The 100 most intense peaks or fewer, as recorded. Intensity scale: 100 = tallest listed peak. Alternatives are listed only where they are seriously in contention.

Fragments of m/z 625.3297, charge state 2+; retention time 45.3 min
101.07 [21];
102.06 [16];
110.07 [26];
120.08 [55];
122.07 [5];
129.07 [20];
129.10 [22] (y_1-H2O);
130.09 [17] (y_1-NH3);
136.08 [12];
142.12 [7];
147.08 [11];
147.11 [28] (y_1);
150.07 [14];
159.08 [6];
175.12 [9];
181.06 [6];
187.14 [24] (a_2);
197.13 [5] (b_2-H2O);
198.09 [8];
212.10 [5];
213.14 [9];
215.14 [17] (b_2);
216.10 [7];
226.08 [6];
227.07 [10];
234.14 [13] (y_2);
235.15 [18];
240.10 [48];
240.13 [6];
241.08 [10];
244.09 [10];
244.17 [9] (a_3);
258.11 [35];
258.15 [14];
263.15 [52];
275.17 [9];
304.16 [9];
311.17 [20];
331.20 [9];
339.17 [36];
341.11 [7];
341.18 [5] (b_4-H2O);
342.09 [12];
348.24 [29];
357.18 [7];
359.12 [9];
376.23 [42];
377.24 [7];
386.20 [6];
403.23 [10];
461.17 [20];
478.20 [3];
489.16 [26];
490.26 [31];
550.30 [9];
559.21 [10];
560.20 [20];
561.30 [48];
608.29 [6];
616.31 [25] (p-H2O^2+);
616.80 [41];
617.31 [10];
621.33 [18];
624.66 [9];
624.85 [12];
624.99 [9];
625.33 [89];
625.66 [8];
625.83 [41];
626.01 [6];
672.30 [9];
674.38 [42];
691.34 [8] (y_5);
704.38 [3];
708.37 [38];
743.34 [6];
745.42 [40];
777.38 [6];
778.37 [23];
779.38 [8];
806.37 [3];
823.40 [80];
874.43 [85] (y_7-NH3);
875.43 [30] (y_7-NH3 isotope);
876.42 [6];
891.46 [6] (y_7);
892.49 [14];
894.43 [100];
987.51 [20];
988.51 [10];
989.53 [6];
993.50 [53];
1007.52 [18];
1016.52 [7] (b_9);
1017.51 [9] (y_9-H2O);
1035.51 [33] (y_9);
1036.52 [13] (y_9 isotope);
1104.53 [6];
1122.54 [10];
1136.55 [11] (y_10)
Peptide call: LTGSSLDRWSK (0.70) / LTEKMKDEQK (0.10)
Observed mass: 1248.645 Da
Apparently also in the isolation window: QDDFALASQQK/2 at m/z 625.80, with b_2 244.09, y_2 275.17, b_3 359.12, y_5 561.30, y_6 674.38, y_7 745.42, y_8 892.49, y_9 1007.52, y_10 1122.54

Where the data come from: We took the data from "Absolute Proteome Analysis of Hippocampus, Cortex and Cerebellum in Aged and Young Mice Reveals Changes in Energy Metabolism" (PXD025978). The sample originates from Mus musculus. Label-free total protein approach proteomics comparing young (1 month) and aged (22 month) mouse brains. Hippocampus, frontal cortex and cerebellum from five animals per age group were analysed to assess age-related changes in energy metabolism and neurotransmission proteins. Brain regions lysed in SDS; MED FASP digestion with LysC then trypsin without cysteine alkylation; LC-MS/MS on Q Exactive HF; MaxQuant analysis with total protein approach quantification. Sample details: strain: C57BL/10J; extract: SDS lysate, MED FASP LysC and trypsin digest. The digestion used trypsin. Acquired on Q Exactive HF with HCD.